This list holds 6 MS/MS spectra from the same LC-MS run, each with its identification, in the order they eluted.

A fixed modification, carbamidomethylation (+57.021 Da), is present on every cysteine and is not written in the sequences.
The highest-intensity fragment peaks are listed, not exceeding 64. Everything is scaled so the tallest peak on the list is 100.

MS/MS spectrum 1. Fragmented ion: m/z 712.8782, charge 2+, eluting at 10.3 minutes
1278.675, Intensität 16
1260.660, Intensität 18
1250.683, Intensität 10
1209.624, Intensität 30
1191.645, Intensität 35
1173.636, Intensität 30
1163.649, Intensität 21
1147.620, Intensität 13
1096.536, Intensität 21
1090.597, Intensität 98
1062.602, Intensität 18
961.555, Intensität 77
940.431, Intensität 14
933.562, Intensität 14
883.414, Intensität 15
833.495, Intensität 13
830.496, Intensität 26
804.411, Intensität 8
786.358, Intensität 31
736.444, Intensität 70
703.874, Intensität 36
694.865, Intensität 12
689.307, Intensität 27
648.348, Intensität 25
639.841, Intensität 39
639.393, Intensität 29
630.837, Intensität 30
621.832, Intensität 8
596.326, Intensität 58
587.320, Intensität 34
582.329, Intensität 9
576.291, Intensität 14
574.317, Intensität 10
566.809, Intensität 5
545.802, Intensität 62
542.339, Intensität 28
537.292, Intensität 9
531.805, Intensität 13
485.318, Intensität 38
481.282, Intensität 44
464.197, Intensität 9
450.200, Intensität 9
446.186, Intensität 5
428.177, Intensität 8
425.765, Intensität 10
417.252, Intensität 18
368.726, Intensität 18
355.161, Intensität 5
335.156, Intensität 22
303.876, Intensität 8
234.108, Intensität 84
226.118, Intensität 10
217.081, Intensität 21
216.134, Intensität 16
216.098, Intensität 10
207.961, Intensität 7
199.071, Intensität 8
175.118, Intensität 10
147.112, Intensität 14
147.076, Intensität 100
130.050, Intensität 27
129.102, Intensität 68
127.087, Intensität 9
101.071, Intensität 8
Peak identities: y1 at 147.08 | y2 at 234.11 | y3 at 335.16 | y4 at 464.20 | y6 at 689.31 | y7 at 786.36 | y8 at 883.41 | y9 at 940.43 | y10 at 1096.54 | y11 at 1209.62 | b2 at 216.13 | b4 at 485.32 | b5 at 542.34 | b6 at 639.39 | b7 at 736.44 | b7 2+ at 368.73 | b8 at 833.50 | b8 2+ at 417.25 | b9 at 961.56 | b9 2+ at 481.28 | b10 at 1090.60 | b10 2+ at 545.80 | b11 at 1191.65 | b11 2+ at 596.33 | b12 at 1278.68 | b12 2+ at 639.84 | y1-NH3 at 130.05 | y2-H2O at 216.10 | y2-NH3 at 217.08 | y4-H2O at 446.19 | b10-NH3 2+ at 537.29 | b11-H2O at 1173.64 | b11-H2O 2+ at 587.32 | b12-H2O at 1260.66 | b12-H2O 2+ at 630.84 | a9 at 933.56 | a10 at 1062.60 | a11 at 1163.65 | a12 at 1250.68 | precursor-H2O 2+ at 703.87 | internal PQ at 226.12 | internal PQE at 355.16 | Q immonium at 101.07
Peptide: SKLRGPPPQETSQ
Estimated probability: 99%
Modified residues: none
Intensity explained: 82%
Protein match: Isoform 3 of Myosin-11 (MYH11, P35749-3)
Organism: Homo sapiens

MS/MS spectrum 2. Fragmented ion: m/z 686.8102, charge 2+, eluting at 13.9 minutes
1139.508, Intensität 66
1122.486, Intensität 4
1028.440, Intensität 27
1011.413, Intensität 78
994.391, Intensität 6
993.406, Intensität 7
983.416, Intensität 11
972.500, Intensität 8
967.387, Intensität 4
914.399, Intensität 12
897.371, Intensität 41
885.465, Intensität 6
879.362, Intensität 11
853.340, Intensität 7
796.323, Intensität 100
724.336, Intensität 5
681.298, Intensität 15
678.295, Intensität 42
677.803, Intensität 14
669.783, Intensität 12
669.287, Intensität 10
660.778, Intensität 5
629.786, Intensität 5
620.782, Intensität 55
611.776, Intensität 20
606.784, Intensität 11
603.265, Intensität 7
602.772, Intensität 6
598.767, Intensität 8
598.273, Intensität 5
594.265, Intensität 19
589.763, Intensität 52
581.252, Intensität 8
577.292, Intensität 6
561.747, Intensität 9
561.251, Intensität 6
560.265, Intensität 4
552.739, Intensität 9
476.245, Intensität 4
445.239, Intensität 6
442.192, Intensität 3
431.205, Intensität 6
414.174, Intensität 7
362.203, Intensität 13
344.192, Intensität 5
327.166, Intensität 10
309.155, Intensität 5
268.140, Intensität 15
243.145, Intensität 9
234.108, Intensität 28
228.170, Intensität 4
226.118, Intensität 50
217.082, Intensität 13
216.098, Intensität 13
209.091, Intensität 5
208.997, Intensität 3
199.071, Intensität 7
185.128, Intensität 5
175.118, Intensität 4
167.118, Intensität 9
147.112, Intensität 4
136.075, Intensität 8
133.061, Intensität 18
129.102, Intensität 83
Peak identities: y1 at 133.06 | y2 at 234.11 | y3 at 362.20 | y4 at 476.25 | y5 at 577.29 | b2 at 268.14 | b3 at 431.21 | b4 at 594.27 | b5 at 681.30 | b6 at 796.32 | b7 at 897.37 | b8 at 1011.41 | b9 at 1139.51 | b10 2+ at 620.78 | y2-H2O at 216.10 | y2-NH3 at 217.08 | y3-H2O at 344.19 | y5-NH3 at 560.27 | b3-NH3 at 414.17 | b7-H2O at 879.36 | b8-H2O at 993.41 | b8-NH3 at 994.39 | b9-NH3 at 1122.49 | b9-H2O 2+ at 561.25 | b9-NH3 2+ at 561.75 | b10-H2O 2+ at 611.78 | a8 at 983.42 | precursor-H2O 2+ at 677.80 | precursor-NH3 2+ at 678.30 | internal NK at 243.15 | internal TNKT at 445.24 | Y immonium at 136.08
Peptide: (pyro)-QRYYSDTNKTN
Estimated probability: 99%
Modified residues: cyclisation to pyroglutamate on the N-terminus
Intensity explained: 62%
Protein match: Electron transfer flavoprotein regulatory factor 1 (ETFRF1, Q6IPR1)
Organism: Homo sapiens

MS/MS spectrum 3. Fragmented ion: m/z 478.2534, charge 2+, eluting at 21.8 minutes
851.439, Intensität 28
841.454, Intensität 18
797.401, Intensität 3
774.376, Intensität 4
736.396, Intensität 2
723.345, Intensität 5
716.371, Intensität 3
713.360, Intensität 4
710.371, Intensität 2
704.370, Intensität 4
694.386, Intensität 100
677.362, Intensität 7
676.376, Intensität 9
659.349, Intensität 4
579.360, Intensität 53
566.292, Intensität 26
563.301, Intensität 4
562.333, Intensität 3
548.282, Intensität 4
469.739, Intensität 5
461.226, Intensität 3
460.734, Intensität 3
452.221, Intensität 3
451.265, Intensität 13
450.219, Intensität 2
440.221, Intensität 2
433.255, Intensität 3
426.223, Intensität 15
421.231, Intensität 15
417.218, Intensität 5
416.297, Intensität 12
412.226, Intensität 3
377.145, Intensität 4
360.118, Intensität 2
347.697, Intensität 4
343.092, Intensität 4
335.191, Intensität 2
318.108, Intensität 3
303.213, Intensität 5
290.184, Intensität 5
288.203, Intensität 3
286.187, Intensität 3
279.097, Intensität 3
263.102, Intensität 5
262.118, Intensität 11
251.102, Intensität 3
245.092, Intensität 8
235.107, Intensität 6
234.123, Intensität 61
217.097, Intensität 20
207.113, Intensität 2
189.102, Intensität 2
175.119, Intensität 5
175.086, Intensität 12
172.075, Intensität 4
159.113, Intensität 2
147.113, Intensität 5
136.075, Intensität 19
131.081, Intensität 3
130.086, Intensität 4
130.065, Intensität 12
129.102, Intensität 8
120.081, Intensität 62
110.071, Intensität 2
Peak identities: y1 at 147.11 | y2 at 303.21 | y3 at 416.30 | y4 at 579.36 | y4 2+ at 290.18 | y5 at 694.39 | y5 2+ at 347.70 | y6 at 841.45 | y6 2+ at 421.23 | b2 at 262.12 | b3 at 377.15 | y1-H2O at 129.10 | y1-NH3 at 130.09 | y2-NH3 at 286.19 | y4-NH3 at 562.33 | y5-H2O at 676.38 | y5-NH3 at 677.36 | y6-H2O 2+ at 412.23 | b2-NH3 at 245.09 | b3-NH3 at 360.12 | a2 at 234.12 | precursor-NH3 2+ at 469.74 | internal FD-CO at 235.11 | internal DY-CO at 251.10 | internal FD at 263.10 | internal DY at 279.10 | internal YLR at 433.26 | internal DYLR at 548.28 | F immonium at 120.08 | Y immonium at 136.08
Peptide: NFDYLRK
Estimated probability: 99%
Modified residues: none
Intensity explained: 68%
Protein match: Complex I assembly factor TMEM126B, mitochondrial (TMEM126B, Q8IUX1)
Organism: Homo sapiens

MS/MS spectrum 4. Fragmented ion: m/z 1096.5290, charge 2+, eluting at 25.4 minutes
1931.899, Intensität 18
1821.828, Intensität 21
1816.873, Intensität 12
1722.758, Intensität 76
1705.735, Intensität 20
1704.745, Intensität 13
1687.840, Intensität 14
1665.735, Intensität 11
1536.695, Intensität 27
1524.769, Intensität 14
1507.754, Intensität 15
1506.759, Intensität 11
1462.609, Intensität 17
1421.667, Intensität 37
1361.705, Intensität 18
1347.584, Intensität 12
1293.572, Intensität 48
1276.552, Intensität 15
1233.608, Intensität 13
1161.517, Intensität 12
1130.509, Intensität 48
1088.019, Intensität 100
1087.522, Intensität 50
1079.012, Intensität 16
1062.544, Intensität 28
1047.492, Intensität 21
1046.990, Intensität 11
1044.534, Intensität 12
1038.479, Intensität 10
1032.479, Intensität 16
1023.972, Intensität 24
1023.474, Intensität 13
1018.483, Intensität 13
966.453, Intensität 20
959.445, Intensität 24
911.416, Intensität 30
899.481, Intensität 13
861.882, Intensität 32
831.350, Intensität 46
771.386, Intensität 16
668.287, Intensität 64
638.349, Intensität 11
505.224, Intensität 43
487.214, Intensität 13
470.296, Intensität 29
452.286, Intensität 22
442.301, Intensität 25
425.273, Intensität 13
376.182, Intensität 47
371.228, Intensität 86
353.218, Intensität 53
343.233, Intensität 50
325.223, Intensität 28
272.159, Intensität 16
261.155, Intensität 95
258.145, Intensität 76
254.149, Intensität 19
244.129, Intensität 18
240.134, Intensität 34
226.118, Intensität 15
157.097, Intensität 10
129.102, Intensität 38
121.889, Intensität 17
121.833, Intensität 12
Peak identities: y2 at 261.16 | y3 at 376.18 | y4 at 505.22 | y5 at 668.29 | y6 at 831.35 | y7 at 959.45 | y9 at 1130.51 | y10 at 1293.57 | y11 at 1421.67 | y12 at 1536.70 | y13 at 1665.74 | y14 at 1722.76 | y14 2+ at 861.88 | y15 at 1821.83 | y15 2+ at 911.42 | y17 2+ at 1018.48 | y18 2+ at 1046.99 | b2 at 157.10 | b3 at 258.15 | b4 at 371.23 | b5 at 470.30 | b8 at 771.39 | b9 at 899.48 | b10 at 1062.54 | b12 at 1233.61 | b13 at 1361.71 | b14 at 1524.77 | b15 at 1687.84 | b16 at 1816.87 | b17 at 1931.90 | b17 2+ at 966.45 | b18 2+ at 1023.47 | y2-NH3 at 244.13 | y4-H2O at 487.21 | y10-NH3 at 1276.55 | y14-H2O at 1704.75 | y14-NH3 at 1705.74 | y18-NH3 2+ at 1038.48 | b3-H2O at 240.13 | b4-H2O at 353.22 | b5-H2O at 452.29 | b7-H2O at 638.35 | b10-H2O at 1044.53 | b14-H2O at 1506.76 | a2 at 129.10 | a4 at 343.23 | a5 at 442.30 | precursor-H2O 2+ at 1087.52 | precursor-NH3 2+ at 1088.02 | internal GTL-H2O at 254.15 | internal GTL at 272.16 | b18 2+ isotope at 1023.97 | y18 2+ isotope at 1047.49 | b14-H2O isotope at 1507.75
Peptide: VGTLVGEDKYGNKYYEDNK
Estimated probability: 99%
Modified residues: none
Intensity explained: 91%
Protein match: NADH dehydrogenase [ubiquinone] 1 alpha subcomplex subunit 12 (NDUFA12, Q9UI09)
Organism: Homo sapiens

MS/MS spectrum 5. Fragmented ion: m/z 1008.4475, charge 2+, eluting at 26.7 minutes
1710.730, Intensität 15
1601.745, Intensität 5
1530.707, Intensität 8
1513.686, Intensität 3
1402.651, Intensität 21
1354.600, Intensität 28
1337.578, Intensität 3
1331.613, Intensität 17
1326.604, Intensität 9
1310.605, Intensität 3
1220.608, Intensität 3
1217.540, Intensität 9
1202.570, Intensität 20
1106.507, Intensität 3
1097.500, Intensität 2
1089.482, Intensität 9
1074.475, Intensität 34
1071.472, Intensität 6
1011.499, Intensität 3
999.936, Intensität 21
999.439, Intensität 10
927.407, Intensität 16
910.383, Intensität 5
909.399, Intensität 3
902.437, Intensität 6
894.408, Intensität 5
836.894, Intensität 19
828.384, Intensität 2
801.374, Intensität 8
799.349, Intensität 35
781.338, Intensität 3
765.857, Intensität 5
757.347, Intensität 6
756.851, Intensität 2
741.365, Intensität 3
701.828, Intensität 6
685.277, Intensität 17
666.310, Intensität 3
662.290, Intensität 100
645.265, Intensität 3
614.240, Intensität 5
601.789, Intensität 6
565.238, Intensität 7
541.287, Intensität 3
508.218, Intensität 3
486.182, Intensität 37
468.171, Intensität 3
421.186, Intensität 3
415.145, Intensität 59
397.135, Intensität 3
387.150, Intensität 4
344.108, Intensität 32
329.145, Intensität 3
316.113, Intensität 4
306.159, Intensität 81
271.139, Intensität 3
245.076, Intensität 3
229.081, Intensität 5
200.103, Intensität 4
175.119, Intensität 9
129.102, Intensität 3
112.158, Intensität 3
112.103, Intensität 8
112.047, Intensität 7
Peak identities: y1 at 175.12 | y2 at 306.16 | y3 at 421.19 | y4 at 508.22 | y5 at 565.24 | y6 at 662.29 | y7 at 799.35 | y8 at 927.41 | y9 at 1074.48 | y10 at 1202.57 | y10 2+ at 601.79 | y11 at 1331.61 | y11 2+ at 666.31 | y12 at 1402.65 | y12 2+ at 701.83 | y13 at 1530.71 | y13 2+ at 765.86 | y14 at 1601.75 | y14 2+ at 801.37 | y15 2+ at 836.89 | y16 2+ at 894.41 | b2 at 229.08 | b3 at 344.11 | b4 at 415.15 | b5 at 486.18 | b6 at 614.24 | b7 at 685.28 | b10 at 1089.48 | b11 at 1217.54 | b12 at 1354.60 | b16 at 1710.73 | y6-NH3 at 645.27 | y7-H2O at 781.34 | y8-H2O at 909.40 | y8-NH3 at 910.38 | y13-NH3 at 1513.69 | y13-H2O 2+ at 756.85 | y13-NH3 2+ at 757.35 | y15-NH3 2+ at 828.38 | b4-H2O at 397.14 | b5-H2O at 468.17 | b10-H2O at 1071.47 | b12-NH3 at 1337.58 | a3 at 316.11 | a4 at 387.15 | a12 at 1326.60 | precursor-H2O 2+ at 999.44 | precursor-NH3 2+ at 999.94 | internal AQ at 200.10 | internal ED at 245.08 | internal AAQ at 271.14 | internal QAE at 329.15 | internal KFQH at 541.29
Peptide: (ac)-GEDAAQAEKFQHPGSDMR
Estimated probability: 99%
Modified residues: acetylation on the N-terminus
Intensity explained: 94%
Protein match: Caveolae-associated protein 2 (CAVIN2, O95810)
Organism: Homo sapiens

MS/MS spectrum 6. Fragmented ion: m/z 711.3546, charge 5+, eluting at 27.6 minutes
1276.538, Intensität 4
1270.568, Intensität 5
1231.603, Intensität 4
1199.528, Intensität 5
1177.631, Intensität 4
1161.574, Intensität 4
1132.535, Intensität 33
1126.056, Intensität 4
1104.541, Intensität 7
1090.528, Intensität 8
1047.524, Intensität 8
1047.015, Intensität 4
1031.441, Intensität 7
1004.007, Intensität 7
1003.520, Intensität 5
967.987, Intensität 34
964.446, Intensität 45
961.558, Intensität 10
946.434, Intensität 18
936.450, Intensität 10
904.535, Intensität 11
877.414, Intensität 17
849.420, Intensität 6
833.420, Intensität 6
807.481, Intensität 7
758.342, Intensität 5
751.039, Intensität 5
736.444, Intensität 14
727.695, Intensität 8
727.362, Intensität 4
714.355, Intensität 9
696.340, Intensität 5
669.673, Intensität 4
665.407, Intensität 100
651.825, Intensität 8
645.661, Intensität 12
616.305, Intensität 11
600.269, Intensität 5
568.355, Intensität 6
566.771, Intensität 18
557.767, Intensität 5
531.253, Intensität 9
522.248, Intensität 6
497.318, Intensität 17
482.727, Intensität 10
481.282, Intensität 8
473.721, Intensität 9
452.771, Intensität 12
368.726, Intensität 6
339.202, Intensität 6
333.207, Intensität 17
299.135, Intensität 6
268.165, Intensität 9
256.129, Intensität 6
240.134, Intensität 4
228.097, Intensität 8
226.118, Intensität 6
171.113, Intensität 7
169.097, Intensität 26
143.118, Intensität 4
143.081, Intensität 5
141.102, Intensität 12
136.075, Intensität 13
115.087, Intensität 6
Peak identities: y4 at 497.32 | y5 at 568.36 | y6 at 665.41 | y6 2+ at 333.21 | y7 at 736.44 | y7 2+ at 368.73 | y8 at 807.48 | y9 at 904.54 | y9 2+ at 452.77 | y10 at 961.56 | y10 2+ at 481.28 | y12 at 1177.63 | y16 2+ at 833.42 | y19 2+ at 967.99 | y19 3+ at 645.66 | y21 2+ at 1047.02 | y22 2+ at 1090.53 | y22 3+ at 727.36 | y23 2+ at 1126.06 | y23 3+ at 751.04 | y24 2+ at 1161.57 | b7 at 714.36 | b8 at 877.41 | b9 at 964.45 | b9 2+ at 482.73 | b10 2+ at 531.25 | b11 at 1132.54 | b11 2+ at 566.77 | b12 at 1231.60 | b12 2+ at 616.31 | b13 2+ at 651.83 | b7-H2O at 696.34 | b9-H2O at 946.43 | b9-H2O 2+ at 473.72 | b10-H2O 2+ at 522.25 | b11-H2O 2+ at 557.77 | b18-H2O 2+ at 849.42 | a9 at 936.45 | a11 at 1104.54 | internal AA-CO at 115.09 | internal PA-CO at 141.10 | internal AA at 143.08 | internal AV-CO at 143.12 | internal PA at 169.10 | internal AV at 171.11 | internal PQ at 226.12 | internal APA at 240.13 | internal SPA at 256.13 | internal PAV at 268.17 | internal PAVA at 339.20 | Y immonium at 136.08 | y22 3+ isotope at 727.70 | y21 2+ isotope at 1047.52
Peptide: SRPQASSYSPAVAASSAPATHTSYSEGPAAPAPKPR
Estimated probability: 99%
Modified residues: none
Intensity explained: 91%
Protein match: Isoform 2 of LIM domain-binding protein 3 (LDB3, O75112-2)
Organism: Homo sapiens

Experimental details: The sample was sourced from Homo sapiens. Sample details: material: right atrium biopsy; clinical group: mitral valve regurgitation; fraction: 3. The digest was prepared with trypsin. Spectra were acquired by HCD fragmentation; the instrument was Q Exactive.